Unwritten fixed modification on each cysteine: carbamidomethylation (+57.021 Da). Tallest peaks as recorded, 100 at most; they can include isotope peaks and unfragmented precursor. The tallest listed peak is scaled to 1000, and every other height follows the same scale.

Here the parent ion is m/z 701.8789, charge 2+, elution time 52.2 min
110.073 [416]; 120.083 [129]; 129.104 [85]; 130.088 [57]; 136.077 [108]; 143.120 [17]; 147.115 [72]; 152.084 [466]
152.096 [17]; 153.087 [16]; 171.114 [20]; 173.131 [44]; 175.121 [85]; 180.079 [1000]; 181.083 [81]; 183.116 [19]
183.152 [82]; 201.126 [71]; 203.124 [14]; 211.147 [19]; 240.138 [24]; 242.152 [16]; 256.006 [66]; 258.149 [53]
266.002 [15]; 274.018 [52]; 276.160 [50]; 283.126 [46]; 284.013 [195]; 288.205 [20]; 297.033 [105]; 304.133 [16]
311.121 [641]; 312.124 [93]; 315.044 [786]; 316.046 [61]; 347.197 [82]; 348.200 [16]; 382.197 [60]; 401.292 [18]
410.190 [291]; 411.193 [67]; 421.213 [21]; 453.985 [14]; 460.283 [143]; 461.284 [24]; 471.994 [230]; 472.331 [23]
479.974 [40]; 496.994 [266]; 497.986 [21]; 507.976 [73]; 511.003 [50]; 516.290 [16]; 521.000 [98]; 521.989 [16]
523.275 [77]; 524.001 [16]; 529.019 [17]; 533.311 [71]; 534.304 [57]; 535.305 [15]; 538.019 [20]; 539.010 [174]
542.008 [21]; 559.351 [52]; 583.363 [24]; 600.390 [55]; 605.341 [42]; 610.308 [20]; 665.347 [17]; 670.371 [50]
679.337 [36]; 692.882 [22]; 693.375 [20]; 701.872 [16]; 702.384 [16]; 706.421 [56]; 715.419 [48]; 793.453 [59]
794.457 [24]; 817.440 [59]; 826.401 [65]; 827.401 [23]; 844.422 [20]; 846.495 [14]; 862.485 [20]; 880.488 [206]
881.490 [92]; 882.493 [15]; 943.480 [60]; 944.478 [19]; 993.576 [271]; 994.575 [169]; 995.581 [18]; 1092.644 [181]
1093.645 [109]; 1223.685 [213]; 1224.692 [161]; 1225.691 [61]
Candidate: [Acetyl]-HMVLSSFVLAEK - 99%
Elemental formula: C64H103N15O18S
Monoisotopic mass: 1401.7326 Da
Bond coverage: 11 of 11
From protein: Fatty acid synthase (FASN, P49327)
Organism: Homo sapiens
Precursor neutral mass: 1401.743 Da
Order not shown by the fragments: none
Peaks accounted for:
147.12,y1
276.16,y2
347.20,y3
460.28,y4
559.35,y5
706.42,y6
793.45,y7
880.49,y8
993.58,y9
1092.64,y10
1223.69,y11
180.08,b1
311.12,b2
410.19,b3
523.28,b4
610.31,b5
943.48,b8
129.10,y1-H2O
130.09,y1-NH3
258.15,y2-H2O
679.34,b6-H2O
826.40,b7-H2O
152.08,a1
283.13,a2
382.20,a3
692.88,precursor-H2O^2
693.38,precursor-NH3^2
173.13,internal LS-CO
183.12,internal LS-H2O
201.13,internal LS
421.21,internal SSFV
110.07,immonium H
120.08,immonium F
153.09,a1 isotope
181.08,b1 isotope
312.12,b2 isotope
348.20,y3 isotope
411.19,b3 isotope
461.28,y4 isotope
794.46,y7 isotope
827.40,b7-H2O isotope
881.49,y8 isotope
882.49,y8 2nd isotope
944.48,b8 isotope
994.58,y9 isotope
995.58,y9 2nd isotope
1093.65,y10 isotope
1224.69,y11 isotope
1225.69,y11 2nd isotope

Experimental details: The sample material stems from Homo sapiens. Acquired with HCD fragmentation.